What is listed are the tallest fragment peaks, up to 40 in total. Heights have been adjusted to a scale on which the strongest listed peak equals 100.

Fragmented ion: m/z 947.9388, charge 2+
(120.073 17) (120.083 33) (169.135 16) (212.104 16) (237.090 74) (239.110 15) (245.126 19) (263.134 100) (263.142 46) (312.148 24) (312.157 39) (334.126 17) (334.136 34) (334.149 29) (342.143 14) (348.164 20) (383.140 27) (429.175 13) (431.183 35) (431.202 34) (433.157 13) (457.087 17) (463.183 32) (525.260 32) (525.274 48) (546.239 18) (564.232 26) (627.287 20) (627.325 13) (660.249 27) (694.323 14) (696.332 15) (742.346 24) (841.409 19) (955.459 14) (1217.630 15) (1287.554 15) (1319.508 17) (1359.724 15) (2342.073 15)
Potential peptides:
1) [+42.0106]-SAFDTNPFADPVDVNPF	90%
Modifications: acetylation on the N-terminus | Calculated mass: 1893.8421 Da | Error: +11.0 ppm | Intensity explained: 40% | Measured neutral mass: 1893.863 Da
Marked peaks: Imm-F 120.083, y2 263.142, internal DPV 312.157, internal AFD 334.149, b3 348.164, internal PFAD 431.202, b4 463.183, internal PVDVN 525.274, b5-H2O 546.239, b5 564.232, internal PFADPV 627.325, b6-H2O 660.249, y9-H2O 955.459, y11 1217.630, b12-NH3 1287.554

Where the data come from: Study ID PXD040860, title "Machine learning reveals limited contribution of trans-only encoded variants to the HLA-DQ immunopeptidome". The specimen is from Homo sapiens. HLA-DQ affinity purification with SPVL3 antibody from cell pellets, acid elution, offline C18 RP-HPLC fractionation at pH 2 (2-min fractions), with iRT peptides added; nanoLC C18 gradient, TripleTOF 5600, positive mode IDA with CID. Experimental condition: run type: fraction series; strain: IHW09013; material: HLA-homozygous B lymphoblastoid cells; medium: RPMI with 15% fetal bovine serum and sodium pyruvate; extract: HLA-DQ-bound peptides (SPVL3 antibody affinity eluate); fraction: RP-HPLC fraction 29. Digestion enzyme: none used. Acquisition instrument: TripleTOF 5600.